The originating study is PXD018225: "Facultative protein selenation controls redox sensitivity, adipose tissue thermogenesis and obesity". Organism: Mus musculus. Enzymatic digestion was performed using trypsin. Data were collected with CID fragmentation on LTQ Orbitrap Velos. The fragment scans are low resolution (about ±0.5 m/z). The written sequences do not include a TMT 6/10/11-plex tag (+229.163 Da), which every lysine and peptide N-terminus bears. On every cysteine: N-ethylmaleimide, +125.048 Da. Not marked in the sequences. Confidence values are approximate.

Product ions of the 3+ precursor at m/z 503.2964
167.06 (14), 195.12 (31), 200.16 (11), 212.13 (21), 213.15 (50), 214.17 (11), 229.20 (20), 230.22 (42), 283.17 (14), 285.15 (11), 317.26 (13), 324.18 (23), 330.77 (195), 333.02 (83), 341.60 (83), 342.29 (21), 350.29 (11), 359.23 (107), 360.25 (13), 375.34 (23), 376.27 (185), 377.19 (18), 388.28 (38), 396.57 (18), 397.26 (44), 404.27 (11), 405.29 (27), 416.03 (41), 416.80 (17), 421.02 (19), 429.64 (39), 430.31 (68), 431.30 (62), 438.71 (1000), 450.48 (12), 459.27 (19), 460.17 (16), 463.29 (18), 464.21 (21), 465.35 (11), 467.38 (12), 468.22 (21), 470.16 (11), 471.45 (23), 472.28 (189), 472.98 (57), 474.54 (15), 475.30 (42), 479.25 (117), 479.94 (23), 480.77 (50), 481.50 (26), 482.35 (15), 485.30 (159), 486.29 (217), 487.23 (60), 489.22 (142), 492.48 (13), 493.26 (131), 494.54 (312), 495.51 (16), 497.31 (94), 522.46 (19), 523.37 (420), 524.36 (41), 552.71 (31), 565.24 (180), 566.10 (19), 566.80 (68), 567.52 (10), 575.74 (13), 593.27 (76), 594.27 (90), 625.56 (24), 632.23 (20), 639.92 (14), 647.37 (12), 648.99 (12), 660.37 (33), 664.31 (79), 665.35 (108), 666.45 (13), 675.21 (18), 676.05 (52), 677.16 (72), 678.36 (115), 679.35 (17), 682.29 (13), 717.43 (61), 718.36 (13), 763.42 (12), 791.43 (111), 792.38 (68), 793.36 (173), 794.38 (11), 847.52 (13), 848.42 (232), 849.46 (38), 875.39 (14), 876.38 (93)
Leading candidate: YGDLLGHFK (0.99)
PTMs: only the fixed ones | Formula: C66[13C]8H112N14[15N]2O17 | Calculated monoisotopic mass: 1506.8600 Da | Mass error: +4.9 ppm | Matched intensity: 35% | Bonds covered: 6 of 8 | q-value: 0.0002 | Protein's organism: Mus musculus | Observed mass: 1506.867 Da | Order not shown by the fragments: Y1-D3
Fragment assignments:
ion	m/z
y3^2 or b4-18^2	330.77
y4^2 or y1-17	359.23
y1	376.27
y1 isotope	377.19
y6^2	472.28
b7^2	493.26
precursor-18^3	497.31
y2	523.37
y2 isotope	524.36
b3	565.24
b3 isotope	566.10
b8^2	566.80
b4	678.36
b4 isotope	679.35
y4	717.43
y4 isotope	718.36
b5	791.43
b5 isotope	792.38
b6	848.42
b6 isotope	849.46